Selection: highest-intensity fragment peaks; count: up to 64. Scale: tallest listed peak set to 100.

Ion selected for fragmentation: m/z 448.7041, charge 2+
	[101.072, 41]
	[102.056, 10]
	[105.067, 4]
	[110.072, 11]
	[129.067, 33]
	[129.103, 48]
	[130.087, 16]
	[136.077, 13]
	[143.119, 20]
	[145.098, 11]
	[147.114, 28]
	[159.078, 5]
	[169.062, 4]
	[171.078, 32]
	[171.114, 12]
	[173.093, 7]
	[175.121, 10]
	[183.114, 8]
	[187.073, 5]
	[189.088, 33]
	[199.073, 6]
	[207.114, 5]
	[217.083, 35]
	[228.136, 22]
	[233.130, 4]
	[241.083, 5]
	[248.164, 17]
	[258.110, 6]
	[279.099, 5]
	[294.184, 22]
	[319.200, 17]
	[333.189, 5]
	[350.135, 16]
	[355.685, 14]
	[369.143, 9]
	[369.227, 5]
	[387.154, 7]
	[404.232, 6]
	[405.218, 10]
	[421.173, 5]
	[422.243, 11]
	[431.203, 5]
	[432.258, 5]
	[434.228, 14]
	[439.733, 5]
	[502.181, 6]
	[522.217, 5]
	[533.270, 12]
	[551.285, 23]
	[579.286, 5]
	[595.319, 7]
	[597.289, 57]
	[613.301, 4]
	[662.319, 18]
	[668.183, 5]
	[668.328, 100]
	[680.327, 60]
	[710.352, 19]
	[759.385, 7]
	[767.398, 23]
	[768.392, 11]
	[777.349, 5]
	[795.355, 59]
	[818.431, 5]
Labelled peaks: 101.072 [imm. Q]; 102.056 [imm. E]; 129.103 [y1-H2O]; 130.087 [y1-NH3]; 147.114 [y1]; 189.088 [a2]; 199.073 [b2-H2O]; 217.083 [b2]; 294.184 [y2]; 369.143 [EEQ-H2O internal]; 387.154 [EEQ internal]; 404.232 [y3-H2O]; 405.218 [y3-NH3]; 422.243 [y3]; 502.181 [DEEQ internal]; 533.270 [y4-H2O]; 551.285 [y4]; 662.319 [y5-H2O]; 680.327 [y5]; 777.349 [y6-H2O]; 795.355 [y6]
Interpretation: TDEEQFK [99%]
Mods: none | Calculated monoisotopic mass: 895.3923 Da | Precursor error: +1.5 ppm | Matched intensity: 45% | Backbone bonds with an ion: 6 of 6 | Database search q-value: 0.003 | Peptide ends: one end was not made by the enzyme | Order taken from the database: none

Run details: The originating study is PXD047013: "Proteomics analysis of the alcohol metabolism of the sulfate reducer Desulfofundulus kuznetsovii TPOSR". Derived from Desulfofundulus sp. TPOSR. Sample conditions: strain: TPOSR (DSM 110707); genome: GCF_011393055.1; material: cells; time: mid-exponential phase. Proteolysis was carried out with trypsin. Measured on Orbitrap Exploris 480 (HCD).